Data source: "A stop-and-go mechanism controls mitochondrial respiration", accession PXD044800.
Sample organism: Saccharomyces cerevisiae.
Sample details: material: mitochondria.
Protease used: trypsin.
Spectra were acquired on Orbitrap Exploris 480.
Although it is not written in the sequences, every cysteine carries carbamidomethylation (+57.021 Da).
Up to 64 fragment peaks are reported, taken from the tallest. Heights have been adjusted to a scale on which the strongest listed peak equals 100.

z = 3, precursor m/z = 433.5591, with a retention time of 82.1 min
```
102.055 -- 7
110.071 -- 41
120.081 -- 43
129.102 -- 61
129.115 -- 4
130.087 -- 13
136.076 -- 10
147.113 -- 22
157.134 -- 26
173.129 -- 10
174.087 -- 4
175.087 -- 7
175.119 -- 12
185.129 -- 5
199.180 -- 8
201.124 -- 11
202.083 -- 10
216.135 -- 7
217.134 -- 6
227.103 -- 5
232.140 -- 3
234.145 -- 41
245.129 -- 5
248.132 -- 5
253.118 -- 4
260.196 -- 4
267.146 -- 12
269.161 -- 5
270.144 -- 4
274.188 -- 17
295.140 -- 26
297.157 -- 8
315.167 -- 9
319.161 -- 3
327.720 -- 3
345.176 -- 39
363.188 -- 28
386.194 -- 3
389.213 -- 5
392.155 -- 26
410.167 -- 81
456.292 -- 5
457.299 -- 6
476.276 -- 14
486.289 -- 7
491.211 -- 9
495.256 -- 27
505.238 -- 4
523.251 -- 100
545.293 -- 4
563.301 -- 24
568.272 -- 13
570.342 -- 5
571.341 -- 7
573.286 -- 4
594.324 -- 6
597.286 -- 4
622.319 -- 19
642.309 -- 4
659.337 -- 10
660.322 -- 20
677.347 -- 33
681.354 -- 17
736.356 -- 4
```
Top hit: none found